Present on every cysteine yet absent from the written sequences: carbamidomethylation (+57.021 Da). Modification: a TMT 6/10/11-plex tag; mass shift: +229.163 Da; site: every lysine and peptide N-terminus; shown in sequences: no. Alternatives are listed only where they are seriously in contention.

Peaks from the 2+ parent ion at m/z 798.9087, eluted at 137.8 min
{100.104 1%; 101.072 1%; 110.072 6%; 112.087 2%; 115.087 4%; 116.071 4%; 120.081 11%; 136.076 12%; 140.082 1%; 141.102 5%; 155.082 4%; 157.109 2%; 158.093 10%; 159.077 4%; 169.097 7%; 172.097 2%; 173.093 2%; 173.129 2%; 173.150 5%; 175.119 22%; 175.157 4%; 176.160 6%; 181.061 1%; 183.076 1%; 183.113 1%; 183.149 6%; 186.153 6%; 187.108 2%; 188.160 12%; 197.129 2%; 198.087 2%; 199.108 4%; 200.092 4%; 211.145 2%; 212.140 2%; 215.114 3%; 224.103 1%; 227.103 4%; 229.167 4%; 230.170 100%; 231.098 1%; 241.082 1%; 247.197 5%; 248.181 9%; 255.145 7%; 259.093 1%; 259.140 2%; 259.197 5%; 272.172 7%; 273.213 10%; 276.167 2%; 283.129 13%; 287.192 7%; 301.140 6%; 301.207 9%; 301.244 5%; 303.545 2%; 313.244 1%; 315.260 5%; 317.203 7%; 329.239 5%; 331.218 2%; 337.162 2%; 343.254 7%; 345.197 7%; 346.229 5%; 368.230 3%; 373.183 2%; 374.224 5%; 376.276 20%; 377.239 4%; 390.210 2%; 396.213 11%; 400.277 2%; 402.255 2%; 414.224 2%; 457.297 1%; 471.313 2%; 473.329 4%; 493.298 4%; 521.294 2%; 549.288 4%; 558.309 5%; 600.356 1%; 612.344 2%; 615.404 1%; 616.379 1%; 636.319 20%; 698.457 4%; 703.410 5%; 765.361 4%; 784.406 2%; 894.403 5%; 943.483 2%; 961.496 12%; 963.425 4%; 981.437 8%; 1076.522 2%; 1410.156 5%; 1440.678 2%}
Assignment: GSFDEESLLGGTR (firm)
Modifications: only the fixed ones
Elemental formula: C65[13C]4H110N17[15N]O25
Precursor error: +2.2 ppm
Matched intensity: 44%
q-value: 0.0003
Source protein: SAM domain-containing protein (EHUX00137_LOCUS17623, A0A7S3WCJ5)
Position in protein: 176-188
Ion assignments:
230.170: intact tag
175.119: y1
636.319: b4
961.496: y9
120.081: imm. F
158.093: y1-NH3
981.437: b7
287.192: b1
259.197: a1
374.224: b2
346.229: a2
703.410: y7
894.403: b6
963.425: b7-H2O
493.298: a3
765.361: b5
112.087: imm. R-NH3
390.210: y4
943.483: y9-H2O
1076.522: y10
373.183: y4-NH3
157.109: y1-H2O
259.140: y2-NH3
276.167: y2
521.294: b3
616.379: y6

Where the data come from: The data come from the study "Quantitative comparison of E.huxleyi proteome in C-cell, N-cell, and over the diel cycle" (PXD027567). The analysed material came from Emiliania huxleyi. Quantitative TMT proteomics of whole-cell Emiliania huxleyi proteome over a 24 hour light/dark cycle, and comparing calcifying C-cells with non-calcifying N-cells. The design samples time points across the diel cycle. Cells sonicated in SDS buffer, FASP/on-filter tryptic digest, TMT labelling, C18 desalting; nanoLC (EASY-nLC 1000, C18, 4 h gradient) on Q Exactive HF. Cleaved with trypsin. Peptides were fragmented with HCD and the spectra were recorded on Q Exactive HF.